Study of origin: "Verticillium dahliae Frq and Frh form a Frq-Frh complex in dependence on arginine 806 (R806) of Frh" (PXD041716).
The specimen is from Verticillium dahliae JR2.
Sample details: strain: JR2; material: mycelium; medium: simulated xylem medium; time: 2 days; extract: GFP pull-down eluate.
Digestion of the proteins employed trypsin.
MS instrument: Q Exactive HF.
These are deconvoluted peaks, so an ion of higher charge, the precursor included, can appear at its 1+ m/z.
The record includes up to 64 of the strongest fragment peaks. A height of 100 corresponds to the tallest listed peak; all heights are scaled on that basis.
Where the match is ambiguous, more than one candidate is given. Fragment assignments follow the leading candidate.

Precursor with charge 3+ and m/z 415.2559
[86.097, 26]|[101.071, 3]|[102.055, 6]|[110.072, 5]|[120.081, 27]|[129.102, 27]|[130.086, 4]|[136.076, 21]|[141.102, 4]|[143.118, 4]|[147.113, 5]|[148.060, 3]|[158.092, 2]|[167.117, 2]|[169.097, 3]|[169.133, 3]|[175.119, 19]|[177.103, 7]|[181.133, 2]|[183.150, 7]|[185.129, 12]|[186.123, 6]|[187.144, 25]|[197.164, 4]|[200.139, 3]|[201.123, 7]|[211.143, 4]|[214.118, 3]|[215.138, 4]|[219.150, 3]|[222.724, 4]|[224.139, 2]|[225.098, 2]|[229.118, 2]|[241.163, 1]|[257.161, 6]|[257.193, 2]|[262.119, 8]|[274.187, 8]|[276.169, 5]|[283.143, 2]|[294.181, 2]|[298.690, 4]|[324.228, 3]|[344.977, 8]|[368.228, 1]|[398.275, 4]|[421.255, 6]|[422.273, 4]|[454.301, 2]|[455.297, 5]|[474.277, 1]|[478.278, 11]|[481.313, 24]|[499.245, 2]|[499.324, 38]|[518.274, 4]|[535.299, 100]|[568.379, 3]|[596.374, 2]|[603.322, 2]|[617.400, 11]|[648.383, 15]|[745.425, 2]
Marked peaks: 535.299 (y(5)) | 499.324 (b(4)) | 120.081 (imm F) | 86.097 (imm L/I) | 187.144 (internal IT-CO) | 481.313 (b(4)-H2O) | 175.119 (y(1)) | 648.383 (y(6)) | 478.278 (y(4)) | 274.187 (y(2)) | 262.119 (internal GGF) | 183.150 (internal PL-CO) | 421.255 (y(3)) | 186.123 (b(1)) | 257.161 (y(2)-NH3) | 211.143 (internal PL) | 298.690 (b(5)++) | 398.275 (b(3)) | 215.138 (internal IT) | 518.274 (y(5)-NH3) | 568.379 (a(5)) | 257.193 (a(2)) | 745.425 (y(7)) | 158.092 (y(1)-NH3) | 596.374 (b(5)) | 241.163 (b(4)-H2O++)
Sequence: [Carbamidomethyl]-KVITPLGGFVR
Reliability: 80%
Other candidates: K[Carbamidomethyl]VITPLGGFVR (prob. 5%)
From protein: Large ribosomal subunit protein uL3 (BJF96_g443, A0A2J8CI74)
Species: Verticillium dahliae